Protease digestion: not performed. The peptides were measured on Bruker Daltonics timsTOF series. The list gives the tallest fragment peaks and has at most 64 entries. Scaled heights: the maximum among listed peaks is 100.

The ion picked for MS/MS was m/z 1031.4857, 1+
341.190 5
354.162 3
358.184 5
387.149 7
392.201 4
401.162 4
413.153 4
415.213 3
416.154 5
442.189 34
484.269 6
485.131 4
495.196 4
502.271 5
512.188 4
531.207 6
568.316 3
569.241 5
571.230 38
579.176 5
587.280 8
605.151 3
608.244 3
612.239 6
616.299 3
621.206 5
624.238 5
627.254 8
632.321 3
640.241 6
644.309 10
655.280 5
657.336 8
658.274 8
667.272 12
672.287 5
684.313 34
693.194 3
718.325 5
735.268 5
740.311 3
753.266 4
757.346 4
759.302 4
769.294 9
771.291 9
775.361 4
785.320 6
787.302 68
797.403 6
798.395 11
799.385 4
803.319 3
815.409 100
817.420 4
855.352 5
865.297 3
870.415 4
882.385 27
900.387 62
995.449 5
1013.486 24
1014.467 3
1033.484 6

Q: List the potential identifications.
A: SEPSEQELL
Estimated confidence: very high

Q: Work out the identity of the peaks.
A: 387.149: EQE internal, 401.162: b_4+, 442.189: PSEQ internal, 484.269: y_4-H2O+, 512.188: b_5-H2O+, 571.230: PSEQE internal, 640.241: b_6-H2O+, 684.313: PSEQEL internal, 759.302: a_7+, 769.294: b_7-H2O+, 787.302: b_7+, 797.403: y_7-H2O+, 815.409: y_7+, 882.385: b_8-H2O+, 900.387: b_8+, 1014.467: prec-NH3+

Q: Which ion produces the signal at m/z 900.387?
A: What appears at m/z 900.387 is b_8+, namely the first 8 residues (SEPSEQEL), charge 1+.